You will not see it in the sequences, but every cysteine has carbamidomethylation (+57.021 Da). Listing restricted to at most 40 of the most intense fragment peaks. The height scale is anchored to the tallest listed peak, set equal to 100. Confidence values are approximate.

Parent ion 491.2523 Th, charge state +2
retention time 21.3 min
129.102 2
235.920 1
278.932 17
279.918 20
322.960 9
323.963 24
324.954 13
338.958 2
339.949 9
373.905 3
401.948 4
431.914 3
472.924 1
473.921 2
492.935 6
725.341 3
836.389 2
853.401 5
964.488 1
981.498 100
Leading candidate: KQYNDSVK (90%)
PTMs: none; Formula: C42H68N12O15; Calculated mass: 980.4927 Da; Error: -2.7 ppm; Share of listed intensity explained: 49%; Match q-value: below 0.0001; Observed mass: 980.490 Da; Order taken from the database: Y3-K8
Assigned peaks:
129.102 2 (y1-H2O)
235.920 1 (unknown)
278.932 17 (unknown)
279.918 20 (unknown)
322.960 9 (unknown)
323.963 24 (unknown)
324.954 13 (unknown)
338.958 2 (unknown)
339.949 9 (unknown)
373.905 3 (unknown)
401.948 4 (unknown)
431.914 3 (unknown)
472.924 1 (unknown)
473.921 2 (unknown)
492.935 6 (unknown)
725.341 3 (y6)
836.389 2 (y7-NH3)
853.401 5 (y7)
964.488 1 (unknown)
981.498 100 (prec)

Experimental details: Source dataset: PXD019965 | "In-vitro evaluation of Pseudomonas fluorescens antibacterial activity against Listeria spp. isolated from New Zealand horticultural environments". The sample comes from Pseudomonas fluorescens. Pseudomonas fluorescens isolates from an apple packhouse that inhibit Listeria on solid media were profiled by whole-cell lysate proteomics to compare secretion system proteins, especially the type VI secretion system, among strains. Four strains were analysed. The sample: material: cells; medium: BHI broth; time: 24 h growth; extract: whole-cell lysate, tryptic digest. The protease used was trypsin. MS instrument: TripleTOF 6600.